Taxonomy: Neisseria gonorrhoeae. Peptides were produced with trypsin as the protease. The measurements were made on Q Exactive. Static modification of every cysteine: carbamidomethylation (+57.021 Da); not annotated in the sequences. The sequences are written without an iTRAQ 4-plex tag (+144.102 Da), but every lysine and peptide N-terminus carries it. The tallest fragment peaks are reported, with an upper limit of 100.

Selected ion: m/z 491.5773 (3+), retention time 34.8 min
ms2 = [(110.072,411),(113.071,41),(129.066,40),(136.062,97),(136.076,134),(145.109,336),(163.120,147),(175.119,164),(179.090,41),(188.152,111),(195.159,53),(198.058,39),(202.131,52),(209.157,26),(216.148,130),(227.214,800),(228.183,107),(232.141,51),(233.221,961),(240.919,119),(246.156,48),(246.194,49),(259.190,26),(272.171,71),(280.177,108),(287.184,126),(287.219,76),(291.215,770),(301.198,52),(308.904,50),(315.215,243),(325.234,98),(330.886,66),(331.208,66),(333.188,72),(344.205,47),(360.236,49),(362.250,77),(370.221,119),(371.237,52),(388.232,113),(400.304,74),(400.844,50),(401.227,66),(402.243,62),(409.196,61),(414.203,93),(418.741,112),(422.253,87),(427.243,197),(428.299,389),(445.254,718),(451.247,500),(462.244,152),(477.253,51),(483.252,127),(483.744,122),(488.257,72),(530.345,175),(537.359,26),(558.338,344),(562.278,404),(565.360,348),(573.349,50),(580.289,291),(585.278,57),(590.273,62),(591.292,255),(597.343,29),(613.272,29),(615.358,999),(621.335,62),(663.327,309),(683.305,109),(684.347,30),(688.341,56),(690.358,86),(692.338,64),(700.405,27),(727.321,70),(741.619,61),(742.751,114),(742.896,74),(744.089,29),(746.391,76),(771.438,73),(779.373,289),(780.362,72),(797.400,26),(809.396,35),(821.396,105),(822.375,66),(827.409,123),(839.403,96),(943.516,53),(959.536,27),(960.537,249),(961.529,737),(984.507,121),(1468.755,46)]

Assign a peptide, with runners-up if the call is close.
AATGLGMM(+15.99)ECK, confident, 98%

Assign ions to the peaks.
| m/z | ion |
|---|---|
| 145.109 | intact tag |
| 188.152 | a1 |
| 216.148 | b1 |
| 259.190 | a2 |
| 287.184 | b2 |
| 291.215 | y1 |
| 360.236 | a3 |
| 370.221 | b3-H2O |
| 388.232 | b3 |
| 427.243 | b4-H2O |
| 445.254 | b4 |
| 451.247 | y2 |
| 530.345 | a5 |
| 558.338 | b5 |
| 562.278 | y3-H2O |
| 580.289 | y3 |
| 597.343 | b6-H2O |
| 615.358 | b6 |
| 663.327 | y4-CH4SO |
| 727.321 | y4 |